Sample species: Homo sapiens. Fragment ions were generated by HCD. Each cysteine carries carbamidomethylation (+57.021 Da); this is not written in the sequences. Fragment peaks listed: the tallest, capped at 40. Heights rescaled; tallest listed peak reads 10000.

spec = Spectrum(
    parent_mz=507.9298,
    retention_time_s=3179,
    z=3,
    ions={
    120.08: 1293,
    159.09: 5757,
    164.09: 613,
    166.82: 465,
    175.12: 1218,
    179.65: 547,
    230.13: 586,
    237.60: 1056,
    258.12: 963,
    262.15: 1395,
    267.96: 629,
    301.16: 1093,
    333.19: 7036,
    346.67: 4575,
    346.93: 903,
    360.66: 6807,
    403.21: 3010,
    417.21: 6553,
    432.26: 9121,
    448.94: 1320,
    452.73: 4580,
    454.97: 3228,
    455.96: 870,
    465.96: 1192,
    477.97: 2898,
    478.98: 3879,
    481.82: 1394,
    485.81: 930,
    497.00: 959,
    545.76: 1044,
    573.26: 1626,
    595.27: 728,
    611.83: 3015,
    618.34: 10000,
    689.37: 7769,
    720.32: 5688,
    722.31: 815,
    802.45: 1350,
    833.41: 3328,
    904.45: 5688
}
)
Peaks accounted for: y1 +R = 175.12; y2 +S = 262.15; y3 +A = 333.19; y4 +V = 432.26; y5 +W = 618.34; y6 +A = 689.37; y7 +L = 802.45; b3++ +[+42.0106]-CRD = 237.60; b4 +V = 573.26; b5 +F = 720.32; b5++ = 360.66; b6 +L = 833.41; b6++ = 417.21; b7 +A = 904.45; b7++ = 452.73; b8++ +W = 545.76; y5-NH3++ = 301.16; internal AW-CO = 230.13; internal AW = 258.12; F immonium = 120.08; W immonium = 159.09
Proposed peptide: [+42.0106]-CRDVFLAWVASR
How sure: probable
Modifications: acetylation on the N-terminus; Elemental formula: C68H104N20O18S; Calculated monoisotopic mass: 1520.7558 Da; Bond coverage: 9 of 11; Source protein: TOX high mobility group box family member 4 (TOX4, O94842); Residues the ladder does not order: C1-D3